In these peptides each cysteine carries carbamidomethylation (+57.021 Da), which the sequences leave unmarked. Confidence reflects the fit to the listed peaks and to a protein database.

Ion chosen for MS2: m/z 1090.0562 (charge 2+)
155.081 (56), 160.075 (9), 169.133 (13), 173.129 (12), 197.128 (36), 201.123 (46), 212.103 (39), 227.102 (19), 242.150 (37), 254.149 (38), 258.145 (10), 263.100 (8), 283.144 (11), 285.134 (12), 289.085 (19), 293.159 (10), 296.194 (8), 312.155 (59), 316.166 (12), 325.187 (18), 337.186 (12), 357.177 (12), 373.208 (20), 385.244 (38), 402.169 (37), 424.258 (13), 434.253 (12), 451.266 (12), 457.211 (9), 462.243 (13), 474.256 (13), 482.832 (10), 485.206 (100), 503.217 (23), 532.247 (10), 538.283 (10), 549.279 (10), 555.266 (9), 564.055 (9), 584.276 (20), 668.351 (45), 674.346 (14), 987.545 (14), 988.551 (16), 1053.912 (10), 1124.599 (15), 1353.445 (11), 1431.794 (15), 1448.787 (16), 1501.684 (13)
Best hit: [+42.0106]-MDLTVEPNLHSLITSTTHK
Reliability: very likely, 90%
Chemical formula: C94H155N25O32S; Calculated mass: 2178.0991 Da; Mass error: -0.6 ppm; Share of listed intensity explained: 32%; Backbone bonds with an ion: 7 of 18; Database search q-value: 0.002; Order not shown by the fragments: M1-D2, V5-E6, P7-L9, S11-I13, T14-K19
Fragment assignments: b_4-18 at 485.206 | b_3 at 402.169 | b_4 at 503.217 | b_5-18 at 584.276 | b_2 at 289.085 | internal PNL at 325.187 | y_9 isotope at 988.551 | y_13 at 1448.787 | y_10 at 1124.599 | y_9 at 987.545 | y_6 at 674.346 | internal PNLH at 462.243 | internal LHSL at 451.266 | internal PNLHS at 549.279

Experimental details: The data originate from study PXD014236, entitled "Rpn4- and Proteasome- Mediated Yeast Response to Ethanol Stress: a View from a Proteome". The analysed material came from Saccharomyces cerevisiae. Recorded for this sample: medium: YPD. Protease: trypsin. Instrument = Q Exactive HF.